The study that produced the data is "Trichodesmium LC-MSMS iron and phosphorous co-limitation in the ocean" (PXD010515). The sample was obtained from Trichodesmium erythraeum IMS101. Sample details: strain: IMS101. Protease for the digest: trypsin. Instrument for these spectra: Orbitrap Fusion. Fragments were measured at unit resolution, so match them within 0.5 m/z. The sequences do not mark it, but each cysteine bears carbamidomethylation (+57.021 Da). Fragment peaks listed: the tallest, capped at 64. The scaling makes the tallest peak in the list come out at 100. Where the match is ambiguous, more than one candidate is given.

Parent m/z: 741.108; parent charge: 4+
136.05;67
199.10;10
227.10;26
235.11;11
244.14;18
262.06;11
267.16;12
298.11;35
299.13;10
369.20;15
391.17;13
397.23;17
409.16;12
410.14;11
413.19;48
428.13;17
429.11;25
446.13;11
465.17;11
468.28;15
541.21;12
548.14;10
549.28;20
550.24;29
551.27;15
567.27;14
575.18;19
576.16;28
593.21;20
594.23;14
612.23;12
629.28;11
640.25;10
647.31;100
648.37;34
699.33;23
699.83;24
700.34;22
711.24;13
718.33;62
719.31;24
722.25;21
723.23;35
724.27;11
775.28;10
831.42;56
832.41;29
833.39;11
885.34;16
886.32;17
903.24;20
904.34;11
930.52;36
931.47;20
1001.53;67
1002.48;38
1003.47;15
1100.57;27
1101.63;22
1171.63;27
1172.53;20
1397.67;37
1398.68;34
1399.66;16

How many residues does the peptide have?
Peptide length = 26 residues.

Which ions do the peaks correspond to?
mz,ion
413.19,y(3)
550.24,y(4)
647.31,y(5)
718.33,y(6)
831.42,y(7)
930.52,y(8)
1001.53,y(9)
1100.57,y(10)
1171.63,y(11)
1397.67,y(13)
699.83,y(13)++
244.14,b(2)
446.13,b(4)
593.21,b(5)
903.24,b(7)
629.28,y(5)-H2O
227.10,b(2)-NH3
428.13,b(4)-H2O
429.11,b(4)-NH3
575.18,b(5)-H2O
576.16,b(5)-NH3
722.25,b(6)-H2O
723.23,b(6)-NH3
885.34,b(7)-H2O
886.32,b(7)-NH3
136.05,imm(Y)
648.37,y(5) iso1
719.31,y(6) iso1
724.27,b(6)-NH3 iso1
832.41,y(7) iso1
904.34,b(7) iso1
1002.48,y(9) iso1
1101.63,y(10) iso1
1172.53,y(11) iso1
1398.68,y(13) iso1

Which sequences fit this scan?
QDSDFFYLTGFNEPEAVAVIAPHHEK, probability 0.99

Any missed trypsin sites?
Zero missed sites.

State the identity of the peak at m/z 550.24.
m/z 550.24 is assigned as y(4), that is, the last 4 residues (HHEK), charge 1+.

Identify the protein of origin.
Xaa-Pro aminopeptidase (Tery_4599, Q10VZ9), residues 43 to 68.

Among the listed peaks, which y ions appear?
y3, y4, y5, y6, y7, y8, y9, y10, y11 and y13.